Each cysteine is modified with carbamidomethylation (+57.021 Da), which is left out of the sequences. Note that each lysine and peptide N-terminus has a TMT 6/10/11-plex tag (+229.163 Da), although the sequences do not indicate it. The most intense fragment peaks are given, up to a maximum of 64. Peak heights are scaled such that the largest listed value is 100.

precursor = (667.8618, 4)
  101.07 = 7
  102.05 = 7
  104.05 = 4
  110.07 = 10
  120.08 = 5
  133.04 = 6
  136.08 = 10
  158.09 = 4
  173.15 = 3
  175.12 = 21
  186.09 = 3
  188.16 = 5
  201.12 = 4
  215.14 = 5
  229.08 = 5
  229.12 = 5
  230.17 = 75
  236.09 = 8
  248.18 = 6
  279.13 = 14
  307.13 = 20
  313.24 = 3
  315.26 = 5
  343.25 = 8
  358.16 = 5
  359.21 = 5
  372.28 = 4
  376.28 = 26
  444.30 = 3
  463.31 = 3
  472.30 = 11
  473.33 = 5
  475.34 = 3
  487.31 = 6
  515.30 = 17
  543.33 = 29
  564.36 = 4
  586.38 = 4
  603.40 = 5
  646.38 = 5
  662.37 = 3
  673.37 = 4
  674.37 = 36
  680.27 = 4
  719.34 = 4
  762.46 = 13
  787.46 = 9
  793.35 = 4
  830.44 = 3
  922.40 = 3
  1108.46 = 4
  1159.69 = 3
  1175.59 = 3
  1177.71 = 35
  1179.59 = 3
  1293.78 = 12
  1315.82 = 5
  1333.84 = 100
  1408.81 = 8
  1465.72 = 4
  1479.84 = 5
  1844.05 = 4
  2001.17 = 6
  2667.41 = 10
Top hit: LEAMIQNCADSSKPTSTK
P(correct): 99%
Mods: only the fixed ones; Monoisotopic mass: 2667.4180 Da; Precursor error: +0.0 ppm; Protein match: Sterile alpha motif domain-containing protein 9 (SAMD9, Q5K651); Residues: 714-731; Taxon: Homo sapiens
Marked peaks: 101.07 (Q immonium); 102.05 (E immonium); 104.05 (M immonium); 133.04 (C(cam) immonium); 230.17 (tag ion); 315.26 (a1); 343.25 (b1); 376.28 (y1); 444.30 (a2); 472.30 (b2); 543.33 (b3); 564.36 (y3); 646.38 (a4); 674.37 (b4); 762.46 (y5); 787.46 (b5); 1293.78 (y8); 1408.81 (y9); 1479.84 (y10)

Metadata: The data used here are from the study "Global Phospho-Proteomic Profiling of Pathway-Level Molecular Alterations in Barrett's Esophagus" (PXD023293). The sample was sourced from Homo sapiens. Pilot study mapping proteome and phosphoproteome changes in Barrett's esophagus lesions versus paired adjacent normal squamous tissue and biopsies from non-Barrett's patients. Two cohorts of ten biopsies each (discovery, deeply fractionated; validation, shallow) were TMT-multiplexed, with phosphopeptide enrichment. Recorded for this sample: material: esophageal biopsy; multiplexed: Barrett's esophagus, paired adjacent normal and non-Barrett's control biopsies. Proteolysis was carried out with trypsin. For these measurements the instrument was Q Exactive HF-X. Multiply charged fragments may be listed at their singly charged m/z, since the data were charge-deconvoluted.